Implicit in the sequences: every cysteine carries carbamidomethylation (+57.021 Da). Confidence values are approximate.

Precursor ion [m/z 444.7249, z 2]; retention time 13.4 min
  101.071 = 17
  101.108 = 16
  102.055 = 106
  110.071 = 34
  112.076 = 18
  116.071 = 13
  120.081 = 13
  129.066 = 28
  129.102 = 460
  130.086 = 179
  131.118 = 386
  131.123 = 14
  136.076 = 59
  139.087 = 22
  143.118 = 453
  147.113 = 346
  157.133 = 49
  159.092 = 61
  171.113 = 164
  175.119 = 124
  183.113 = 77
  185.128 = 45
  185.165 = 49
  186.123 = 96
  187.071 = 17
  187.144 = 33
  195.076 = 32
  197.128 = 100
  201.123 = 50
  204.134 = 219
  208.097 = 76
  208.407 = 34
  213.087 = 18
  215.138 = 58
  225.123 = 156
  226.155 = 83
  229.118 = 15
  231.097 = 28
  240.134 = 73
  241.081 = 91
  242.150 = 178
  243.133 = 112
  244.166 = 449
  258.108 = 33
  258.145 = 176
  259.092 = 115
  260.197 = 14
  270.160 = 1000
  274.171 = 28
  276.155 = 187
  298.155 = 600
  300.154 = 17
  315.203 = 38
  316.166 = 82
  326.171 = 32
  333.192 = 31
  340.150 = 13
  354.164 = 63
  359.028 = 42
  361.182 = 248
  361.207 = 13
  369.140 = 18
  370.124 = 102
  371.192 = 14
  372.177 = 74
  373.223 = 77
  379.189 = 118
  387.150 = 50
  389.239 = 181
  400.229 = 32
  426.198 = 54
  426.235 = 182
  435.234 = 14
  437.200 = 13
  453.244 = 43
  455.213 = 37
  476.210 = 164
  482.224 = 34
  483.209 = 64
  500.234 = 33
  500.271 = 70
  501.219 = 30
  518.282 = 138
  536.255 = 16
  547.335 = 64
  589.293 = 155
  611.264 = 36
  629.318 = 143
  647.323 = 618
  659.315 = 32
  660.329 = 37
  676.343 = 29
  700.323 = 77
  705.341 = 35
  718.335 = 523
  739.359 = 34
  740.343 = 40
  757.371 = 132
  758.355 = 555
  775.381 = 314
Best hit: AVEIDGER, 0.95
Elemental formula: C36H61N11O15
Monoisotopic mass: 887.4349 Da
Share of listed intensity explained: 17%
Bonds covered: 5 of 7
Organism: Homo sapiens
Neutral mass: 887.435 Da
Stretches of unproven order: A1-V2, G6-E7
Peak labels: 102.055 (immonium E) | 143.118 (a2) | 171.113 (b2) | 175.119 (y1) | 300.154 (b3) | 361.182 (y3) | 476.210 (y4) | 589.293 (y5) | 700.323 (y6-H2O) | 718.335 (y6)

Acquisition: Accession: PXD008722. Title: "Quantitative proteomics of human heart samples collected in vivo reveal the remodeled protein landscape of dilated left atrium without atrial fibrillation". Organism of origin: Homo sapiens. Recorded for this sample: material: right atrium biopsy; clinical group: mitral valve regurgitation; fraction: 5. Proteolytic enzyme: trypsin. Peptides were fragmented with HCD and the spectra were recorded on Q Exactive.